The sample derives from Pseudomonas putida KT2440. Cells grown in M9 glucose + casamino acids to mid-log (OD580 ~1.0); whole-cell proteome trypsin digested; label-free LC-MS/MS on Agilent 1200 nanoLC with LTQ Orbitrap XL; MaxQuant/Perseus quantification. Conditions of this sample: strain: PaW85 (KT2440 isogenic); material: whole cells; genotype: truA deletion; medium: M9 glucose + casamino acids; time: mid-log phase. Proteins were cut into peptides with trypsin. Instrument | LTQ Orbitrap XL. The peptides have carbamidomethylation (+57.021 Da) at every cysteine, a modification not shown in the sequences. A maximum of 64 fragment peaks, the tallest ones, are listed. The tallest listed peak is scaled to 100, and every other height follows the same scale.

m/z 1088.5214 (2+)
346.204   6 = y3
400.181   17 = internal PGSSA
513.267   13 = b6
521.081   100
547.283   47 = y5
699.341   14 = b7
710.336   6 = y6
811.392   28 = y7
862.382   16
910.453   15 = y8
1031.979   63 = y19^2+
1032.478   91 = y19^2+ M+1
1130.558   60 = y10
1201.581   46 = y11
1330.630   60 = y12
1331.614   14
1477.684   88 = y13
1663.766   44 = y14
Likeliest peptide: IPGSSAWFEAGYVTYSNAQK
Est. probability: 99%
Formula: C100H142N24O31
Theoretical neutral mass: 2175.0273 Da
Error: +0.4 ppm
Share of listed intensity explained: 82%
Bond coverage: 11 of 19
Protein match: NMN amidohydrolase (pncC, Q88ME5)
Location: 40-59
Taxon: Pseudomonas putida
Neutral mass: 2175.028 Da